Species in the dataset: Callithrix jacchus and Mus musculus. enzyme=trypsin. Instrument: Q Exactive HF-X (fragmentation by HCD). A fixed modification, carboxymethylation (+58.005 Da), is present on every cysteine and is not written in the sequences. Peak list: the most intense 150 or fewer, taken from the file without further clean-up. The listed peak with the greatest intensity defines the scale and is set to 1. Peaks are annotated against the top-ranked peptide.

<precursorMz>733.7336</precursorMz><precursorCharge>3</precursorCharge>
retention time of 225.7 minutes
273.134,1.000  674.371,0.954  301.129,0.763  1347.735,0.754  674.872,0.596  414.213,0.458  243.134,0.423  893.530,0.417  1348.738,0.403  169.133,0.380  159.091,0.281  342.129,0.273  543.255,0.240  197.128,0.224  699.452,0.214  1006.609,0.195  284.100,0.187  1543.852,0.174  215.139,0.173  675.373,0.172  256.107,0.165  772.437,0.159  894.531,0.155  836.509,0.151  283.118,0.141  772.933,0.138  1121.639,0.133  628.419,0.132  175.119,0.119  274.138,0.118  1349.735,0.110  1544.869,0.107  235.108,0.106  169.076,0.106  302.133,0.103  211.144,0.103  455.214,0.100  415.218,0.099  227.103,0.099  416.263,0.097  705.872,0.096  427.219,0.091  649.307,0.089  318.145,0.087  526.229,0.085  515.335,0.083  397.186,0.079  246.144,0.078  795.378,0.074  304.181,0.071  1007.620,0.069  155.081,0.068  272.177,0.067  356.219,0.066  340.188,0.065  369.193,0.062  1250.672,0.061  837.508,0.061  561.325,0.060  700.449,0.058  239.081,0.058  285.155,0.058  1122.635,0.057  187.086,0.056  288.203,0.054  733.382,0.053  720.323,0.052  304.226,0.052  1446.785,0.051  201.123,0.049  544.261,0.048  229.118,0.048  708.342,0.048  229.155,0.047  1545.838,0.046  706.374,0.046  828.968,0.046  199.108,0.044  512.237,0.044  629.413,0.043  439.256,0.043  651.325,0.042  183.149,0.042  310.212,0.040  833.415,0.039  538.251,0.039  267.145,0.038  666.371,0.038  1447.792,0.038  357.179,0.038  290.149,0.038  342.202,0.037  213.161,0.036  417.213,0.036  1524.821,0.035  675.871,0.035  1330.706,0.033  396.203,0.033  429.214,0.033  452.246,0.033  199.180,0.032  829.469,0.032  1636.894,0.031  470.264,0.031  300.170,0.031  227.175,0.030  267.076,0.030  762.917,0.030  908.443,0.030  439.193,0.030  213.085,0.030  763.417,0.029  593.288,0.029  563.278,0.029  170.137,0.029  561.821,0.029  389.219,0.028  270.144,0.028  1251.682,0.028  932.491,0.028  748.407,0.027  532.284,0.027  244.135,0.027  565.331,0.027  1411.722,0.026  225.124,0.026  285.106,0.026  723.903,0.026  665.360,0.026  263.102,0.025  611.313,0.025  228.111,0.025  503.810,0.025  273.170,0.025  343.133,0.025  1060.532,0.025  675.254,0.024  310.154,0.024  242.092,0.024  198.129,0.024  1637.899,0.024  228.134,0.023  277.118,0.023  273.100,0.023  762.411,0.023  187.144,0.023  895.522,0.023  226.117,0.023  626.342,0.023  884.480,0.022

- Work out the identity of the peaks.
  175.119 = y1 +R | 288.203 = y2 +I | 416.263 = y3 +Q | 515.335 = y4 +V | 628.419 = y5 +L | 699.452 = y6 +A | 836.509 = y7 +H | 893.530 = y8 +G | 1006.609 = y9 +I | 503.810 = y9(2+) | 1121.639 = y10 +D | 561.325 = y10(2+) | 1250.672 = y11 +E | 1347.735 = y12 +P | 674.371 = y12(2+) | 1446.785 = y13 +V | 723.903 = y13(2+) | 1543.852 = y14 +P | 772.437 = y14(2+) | 828.968 = y15(2+) +I | 301.129 = b2 +NW | 414.213 = b3 +I | 543.255 = b4 +E | 1330.706 = y12-NH3 | 665.360 = y12-H2O(2+) | 884.480 = y16-H2O(2+) | 283.118 = b2-H2O | 284.100 = b2-NH3 | 396.203 = b3-H2O | 397.186 = b3-NH3 | 526.229 = b4-NH3 | 932.491 = b8-NH3 | 1060.532 = b9-H2O | 273.134 = a2 | 169.133 = int PV-CO | 183.149 = int IP-CO | 197.128 = int PV | 199.108 = int PE-CO | 201.123 = int DI-CO | 211.144 = int IP | 213.161 = int LV | 215.139 = int IE-CO | 225.124 = int IE-H2O | 227.103 = int PE | 228.134 = int VQ | 229.118 = int DI | 243.134 = int IE | 272.177 = int WI-CO | 300.170 = int WI | 310.212 = int IPV | 340.188 = int EIP | 342.129 = int PED | 356.219 = int IEI | 429.214 = int WIE | 439.256 = int EIPV | 455.214 = int PEDI | 512.237 = int PEDIG | 538.251 = int PVPED | 159.091 = immonium W | 170.137 = int PV-CO 13C | 198.129 = int PV 13C | 244.135 = int IE 13C | 274.138 = a2 13C | 285.106 = b2-NH3 13C | 302.133 = b2 13C | 343.133 = int PED 13C | 415.218 = b3 13C | 544.261 = b4 13C | 674.872 = y12(2+) 13C | 675.373 = y12(2+) 13C2 | 675.871 = y12(2+) 13C3 | 700.449 = y6 13C | 772.933 = y14(2+) 13C | 829.469 = y15(2+) 13C | 837.508 = y7 13C | 894.531 = y8 13C | 1007.620 = y9 13C | 1122.635 = y10 13C | 1251.682 = y11 13C | 1348.738 = y12 13C | 1349.735 = y12 13C2 | 1447.792 = y13 13C

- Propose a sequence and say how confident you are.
  NWIEIPVPEDIGHALVQIR, 0.99

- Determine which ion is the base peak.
  The identity of the m/z 273.134 peak is a2: the first 2 residues (NW), charge 1+, minus CO.

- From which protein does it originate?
  Contactin-2 (Cntn2, Q61330, Mus musculus), residues 969 to 987; it is shared, with other genes numbering 1.

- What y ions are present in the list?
  y1, y2, y3, y4, y5, y6, y7, y8, y9, y10, y11, y12, y13, y14 and y15.

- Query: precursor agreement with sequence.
  With a calculated m/z of 733.7355, the error comes to -2.6 ppm.